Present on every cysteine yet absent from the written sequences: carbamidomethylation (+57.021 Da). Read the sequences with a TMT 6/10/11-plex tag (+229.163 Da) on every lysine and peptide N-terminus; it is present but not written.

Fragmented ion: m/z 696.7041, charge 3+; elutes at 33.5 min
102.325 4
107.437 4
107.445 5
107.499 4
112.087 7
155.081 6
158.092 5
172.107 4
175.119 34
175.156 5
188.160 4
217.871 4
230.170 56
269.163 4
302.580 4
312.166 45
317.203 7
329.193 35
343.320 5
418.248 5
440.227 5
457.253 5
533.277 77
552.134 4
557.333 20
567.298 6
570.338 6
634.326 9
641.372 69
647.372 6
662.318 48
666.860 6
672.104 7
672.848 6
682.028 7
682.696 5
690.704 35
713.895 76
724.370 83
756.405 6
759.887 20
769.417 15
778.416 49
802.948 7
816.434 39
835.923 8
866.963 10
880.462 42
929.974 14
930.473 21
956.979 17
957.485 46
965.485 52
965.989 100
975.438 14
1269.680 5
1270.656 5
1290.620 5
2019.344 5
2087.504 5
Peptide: STDEPSEKDALQPGR
Conf.: near certain
PTMs: only the fixed ones | Formula: C82[13C]8H148N22[15N]2O32 | Backbone bonds with an ion: 11 of 14 | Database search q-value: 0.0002 | Protein match: Fructose-1,6-bisphosphatase 1 (Fbp1, Q9QXD6) | Protein's organism: Mus musculus | Neutral mass: 2087.090 Da
Peak identities:
112.087  Imm-R-NH3
155.081  internal-PG
158.092  y(1)-NH3
175.119  y(1)
230.170  tag ion
312.166  y(3)-NH3
317.203  b(1)
329.193  y(3)
418.248  b(2)
440.227  y(4)-NH3
457.253  y(4)
533.277  b(3)
557.333  y(8)²⁺
570.338  y(5)
634.326  a(4)
641.372  y(6)
662.318  b(4)
666.860  b(8)²⁺
690.704  precursor-H2O³⁺
713.895  y(11)²⁺
724.370  b(9)²⁺
756.405  y(7)
759.887  b(10)²⁺
769.417  y(12)-H2O²⁺
778.416  y(12)²⁺
816.434  b(11)²⁺
835.923  y(13)²⁺
880.462  b(12)²⁺
957.485  b(14)²⁺
975.438  b(7)

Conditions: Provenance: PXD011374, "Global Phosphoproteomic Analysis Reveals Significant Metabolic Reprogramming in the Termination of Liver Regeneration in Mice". The sample was prepared from Mus musculus. Proteins were subjected to digestion with trypsin. Setup: Q Exactive Plus, HCD.